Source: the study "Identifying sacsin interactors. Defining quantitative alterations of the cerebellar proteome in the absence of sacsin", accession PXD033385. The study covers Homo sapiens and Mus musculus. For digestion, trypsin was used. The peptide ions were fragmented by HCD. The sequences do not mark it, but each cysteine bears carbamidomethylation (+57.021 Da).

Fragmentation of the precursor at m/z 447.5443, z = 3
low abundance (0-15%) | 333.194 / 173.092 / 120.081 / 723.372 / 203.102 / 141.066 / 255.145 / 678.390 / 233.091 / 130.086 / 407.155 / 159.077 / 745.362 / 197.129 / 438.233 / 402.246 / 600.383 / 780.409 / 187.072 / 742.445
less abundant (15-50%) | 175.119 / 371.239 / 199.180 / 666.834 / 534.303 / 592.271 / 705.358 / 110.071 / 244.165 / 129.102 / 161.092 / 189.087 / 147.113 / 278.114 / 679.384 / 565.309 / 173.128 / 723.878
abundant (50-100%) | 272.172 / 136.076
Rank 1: YNEATGGNYVPR (99%)
Molecular formula: C58H85N17O20
Theoretical neutral mass: 1339.6157 Da
Backbone bonds with an ion: 7 of 11
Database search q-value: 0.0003
Neutral mass: 1339.611 Da
Annotation: 175.119 y1, 272.172 y2, 371.239 y3, 534.303 y4, 705.358 y6, 278.114 b2, 407.155 b3, 255.145 y2-NH3, 745.362 y7-NH3, 141.066 int TG-H2O, 159.077 int TG, 173.092 int AT, 197.129 int VP, 136.076 imm(Y)